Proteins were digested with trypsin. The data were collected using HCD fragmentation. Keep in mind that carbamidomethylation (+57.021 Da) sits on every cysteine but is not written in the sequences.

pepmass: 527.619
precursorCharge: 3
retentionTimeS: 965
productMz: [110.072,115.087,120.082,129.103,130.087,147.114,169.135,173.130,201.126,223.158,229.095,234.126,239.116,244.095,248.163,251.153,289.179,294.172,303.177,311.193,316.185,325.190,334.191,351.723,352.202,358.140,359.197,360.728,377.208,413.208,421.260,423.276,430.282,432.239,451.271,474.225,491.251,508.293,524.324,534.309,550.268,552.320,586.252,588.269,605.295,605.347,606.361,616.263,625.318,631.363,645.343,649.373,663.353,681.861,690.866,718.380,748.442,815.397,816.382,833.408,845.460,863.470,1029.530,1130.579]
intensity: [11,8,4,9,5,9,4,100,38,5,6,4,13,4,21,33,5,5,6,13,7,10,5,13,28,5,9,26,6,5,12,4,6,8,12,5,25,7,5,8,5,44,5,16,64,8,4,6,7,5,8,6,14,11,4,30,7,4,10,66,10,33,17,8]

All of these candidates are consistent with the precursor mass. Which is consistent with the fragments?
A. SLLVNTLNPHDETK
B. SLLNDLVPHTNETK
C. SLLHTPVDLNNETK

C

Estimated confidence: 99%
Assigned peaks: H immonium 110.072 | y1-H2O+ 129.103 | y1-NH3+ 130.087 | y1+ 147.114 | a2+ 173.130 | b2+ 201.126 | int. LH-CO 223.158 | int. NN 229.095 | int. HT 239.116 | int. NE 244.095 | y2+ 248.163 | int. LH 251.153 | b6-H2O++ 316.185 | b6++ 325.190 | int. LHT-H2O 334.191 | int. LHT 352.202 | int. NNE 358.140 | y3-H2O+ 359.197 | y3+ 377.208 | int. TPVD 413.208 | a4+ 423.276 | b8++ 432.239 | b4+ 451.271 | y4-NH3+ 474.225 | y4+ 491.251 | a5+ 524.324 | b5-H2O+ 534.309 | b5+ 552.320 | y5-NH3+ 588.269 | y5+ 605.295 | y11-H2O++ 625.318 | b6-H2O+ 631.363 | b6+ 649.373 | y12-H2O++ 681.861 | y12++ 690.866 | y6+ 718.380 | b7+ 748.442 | y7-H2O+ 815.397 | y7-NH3+ 816.382 | y7+ 833.408 | b8-H2O+ 845.460 | b8+ 863.470 | y9+ 1029.530 | y10+ 1130.579